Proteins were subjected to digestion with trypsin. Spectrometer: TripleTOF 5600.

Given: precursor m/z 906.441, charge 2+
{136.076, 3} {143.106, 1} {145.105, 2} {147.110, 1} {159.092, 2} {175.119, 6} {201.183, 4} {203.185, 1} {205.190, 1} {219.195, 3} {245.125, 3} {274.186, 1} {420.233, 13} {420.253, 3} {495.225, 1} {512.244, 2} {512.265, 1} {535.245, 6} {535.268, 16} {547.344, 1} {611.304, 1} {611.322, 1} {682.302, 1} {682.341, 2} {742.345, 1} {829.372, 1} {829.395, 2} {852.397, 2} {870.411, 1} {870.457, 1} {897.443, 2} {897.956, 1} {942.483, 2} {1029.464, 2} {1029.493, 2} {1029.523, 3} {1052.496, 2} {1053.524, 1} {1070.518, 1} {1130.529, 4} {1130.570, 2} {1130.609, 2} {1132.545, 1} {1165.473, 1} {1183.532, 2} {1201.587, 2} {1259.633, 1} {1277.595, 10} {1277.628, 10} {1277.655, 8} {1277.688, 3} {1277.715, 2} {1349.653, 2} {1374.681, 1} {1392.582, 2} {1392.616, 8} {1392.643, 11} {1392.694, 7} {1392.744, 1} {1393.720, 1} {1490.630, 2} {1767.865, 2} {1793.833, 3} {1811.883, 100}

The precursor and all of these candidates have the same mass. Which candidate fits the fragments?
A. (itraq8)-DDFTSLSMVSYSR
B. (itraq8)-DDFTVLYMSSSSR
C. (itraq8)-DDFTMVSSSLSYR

A, which is (itraq8)-DDFTSLSMVSYSR. Matching the b and y ions to the spectrum gives 16 for A, 8 for B and 8 for C.

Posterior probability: 0.99
Peak identities: 175.119 y1; 512.244 y4; 611.322 y5; 742.345 y6; 829.395 y7; 942.483 y8; 1029.493 y9; 1130.570 y10; 1277.628 y11; 1392.643 y12; 420.233 b1; 535.268 b2; 682.341 b3; 870.411 b5; 1070.518 b7; 1201.587 b8; 245.125 y2-NH3; 495.225 y4-NH3; 1259.633 y11-H2O; 852.397 b5-H2O; 897.443 precursor-H2O^2; 1811.883 precursor; 136.076 Y immonium